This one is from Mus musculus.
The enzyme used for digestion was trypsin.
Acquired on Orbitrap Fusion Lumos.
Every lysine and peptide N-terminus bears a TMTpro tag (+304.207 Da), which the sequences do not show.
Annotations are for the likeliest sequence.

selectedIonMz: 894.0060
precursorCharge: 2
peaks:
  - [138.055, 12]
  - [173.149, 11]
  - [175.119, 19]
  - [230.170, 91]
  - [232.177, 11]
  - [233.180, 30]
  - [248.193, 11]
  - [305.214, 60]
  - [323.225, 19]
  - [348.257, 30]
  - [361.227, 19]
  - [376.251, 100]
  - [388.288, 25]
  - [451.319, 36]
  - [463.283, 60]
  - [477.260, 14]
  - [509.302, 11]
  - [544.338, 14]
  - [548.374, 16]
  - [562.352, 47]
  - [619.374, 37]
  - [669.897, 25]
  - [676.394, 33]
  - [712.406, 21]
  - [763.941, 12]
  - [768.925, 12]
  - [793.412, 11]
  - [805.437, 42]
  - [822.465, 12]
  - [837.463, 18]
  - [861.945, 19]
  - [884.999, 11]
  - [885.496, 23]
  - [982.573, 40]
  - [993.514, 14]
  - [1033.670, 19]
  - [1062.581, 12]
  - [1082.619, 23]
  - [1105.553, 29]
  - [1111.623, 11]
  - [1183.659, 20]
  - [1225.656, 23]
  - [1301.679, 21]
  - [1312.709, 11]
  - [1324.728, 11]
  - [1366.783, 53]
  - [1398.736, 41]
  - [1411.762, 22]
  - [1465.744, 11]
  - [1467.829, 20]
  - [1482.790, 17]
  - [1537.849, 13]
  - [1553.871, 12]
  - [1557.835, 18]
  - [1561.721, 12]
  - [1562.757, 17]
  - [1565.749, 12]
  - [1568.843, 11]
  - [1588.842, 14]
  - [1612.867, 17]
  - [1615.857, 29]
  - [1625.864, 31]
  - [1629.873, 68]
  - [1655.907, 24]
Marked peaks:
- y6, 982.57
- y7 +E, 1111.62
- y8 +N, 1225.66
- y9 +V, 1324.73
- y10 +S, 1411.76
- b1 +A, 376.25
- b2 +S, 463.28
- b3 +V, 562.35
- b4 +N, 676.39
- b5 +E, 805.44
- b6 2+ +K, 619.37
- b7 +E, 1366.78
- b8 +T, 1467.83
- b10 +ST, 1655.91
- b3-H2O, 544.34
- b9-H2O 2+, 768.93
- a1, 348.26
- p-H2O 2+, 885.00
- p-NH3 2+, 885.50
- intact tag, 305.21
Match: ASVNEKETSTL
P(correct): 0.99
Modifications: only the fixed ones
Error: +0.3 ppm
Share of listed intensity explained: 42%
Cleavages seen: 9 of 10
Protein: Chemerin-like receptor 1 (Cmklr1, P97468)
Position in protein: 361-371
Precursor neutral mass: 1785.997 Da
Stretches of unproven order: S9-T10